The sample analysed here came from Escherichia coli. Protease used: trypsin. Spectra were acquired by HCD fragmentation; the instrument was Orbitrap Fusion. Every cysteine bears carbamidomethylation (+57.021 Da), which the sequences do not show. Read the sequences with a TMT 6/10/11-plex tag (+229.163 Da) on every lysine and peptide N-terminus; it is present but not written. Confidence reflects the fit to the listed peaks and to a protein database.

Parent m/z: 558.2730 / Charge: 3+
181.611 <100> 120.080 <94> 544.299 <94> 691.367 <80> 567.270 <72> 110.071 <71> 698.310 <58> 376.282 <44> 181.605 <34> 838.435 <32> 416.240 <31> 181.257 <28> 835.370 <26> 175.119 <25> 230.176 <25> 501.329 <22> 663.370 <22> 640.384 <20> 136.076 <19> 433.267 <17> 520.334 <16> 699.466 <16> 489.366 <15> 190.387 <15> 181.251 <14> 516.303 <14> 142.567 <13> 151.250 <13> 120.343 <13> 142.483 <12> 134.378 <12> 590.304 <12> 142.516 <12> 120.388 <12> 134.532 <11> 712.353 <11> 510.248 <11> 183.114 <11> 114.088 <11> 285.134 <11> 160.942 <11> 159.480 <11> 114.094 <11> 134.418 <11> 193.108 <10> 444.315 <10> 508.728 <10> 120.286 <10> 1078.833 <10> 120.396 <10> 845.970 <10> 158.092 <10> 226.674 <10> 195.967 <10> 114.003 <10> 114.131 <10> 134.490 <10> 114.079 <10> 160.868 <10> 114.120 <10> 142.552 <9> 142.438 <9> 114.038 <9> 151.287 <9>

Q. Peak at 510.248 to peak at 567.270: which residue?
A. They sit 57.022 apart, and that matches glycine (G) (residue mass 57.021).

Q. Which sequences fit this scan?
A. DAQFFHMGMGFR - 0.99

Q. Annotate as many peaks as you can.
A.
ion	m/z
imm(H)	110.07
imm(F)	120.08
y1-NH3	158.09
y1	175.12
internal FH	285.13
y4	510.25
a3	516.30
y5	567.27
a4	663.37
b4	691.37
y6	698.31
y7	835.37
b5	838.44

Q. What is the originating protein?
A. Glucans biosynthesis protein D (mdoD, Q8X9V1), residues 102 to 113.

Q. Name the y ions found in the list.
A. y1, y4, y5, y6 and y7.